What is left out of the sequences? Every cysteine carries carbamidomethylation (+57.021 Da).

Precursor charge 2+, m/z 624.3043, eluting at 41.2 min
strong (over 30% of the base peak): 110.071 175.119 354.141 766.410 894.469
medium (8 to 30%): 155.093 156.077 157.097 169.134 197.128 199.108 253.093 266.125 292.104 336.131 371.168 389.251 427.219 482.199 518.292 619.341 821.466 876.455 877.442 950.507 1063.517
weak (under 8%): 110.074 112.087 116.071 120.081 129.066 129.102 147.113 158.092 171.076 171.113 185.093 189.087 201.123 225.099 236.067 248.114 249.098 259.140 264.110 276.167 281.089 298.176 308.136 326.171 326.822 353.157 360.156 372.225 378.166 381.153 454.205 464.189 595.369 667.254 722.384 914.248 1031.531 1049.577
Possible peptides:
#1 TDHQFTELTR	99%
PTMs: none
Precursor error: -0.1 ppm
Intensity explained: 66%
Cleavages seen: 8 of 9
Protein's organism: Homo sapiens
Order not fixed by the main ion series: T1-D2
Peak identities: H immonium = 110.071, y6 = 766.410, y7 = 894.469, b3 = 354.141, y1 = 175.119, y5 = 619.341, internal HQ = 266.125, b3-H2O = 336.131, y7-NH3 = 877.442, internal DH = 253.093, y3 = 389.251, b4 = 482.199, y7-H2O = 876.455, y4 = 518.292, y2-NH3 = 259.140, y1-NH3 = 158.092, y8 = 1031.531, internal DH-CO = 225.099, R-NH3 immonium = 112.087, y2 = 276.167, internal FTE-H2O = 360.156, y3-NH3 = 372.225, internal FTE = 378.166, F immonium = 120.081, internal DHQ = 381.153, b4-H2O = 464.189, a2 = 189.087, a4 = 454.205

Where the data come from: The origin of the sample is Homo sapiens. Sample details: clinical group: histologically normal; time: adult; material: heart; extract: basic reversed-phase peptide fractionation; method: basic reversed-phase fractionation, LTQ Orbitrap Elite; fraction: 17. Tandem mass spectra were obtained by HCD.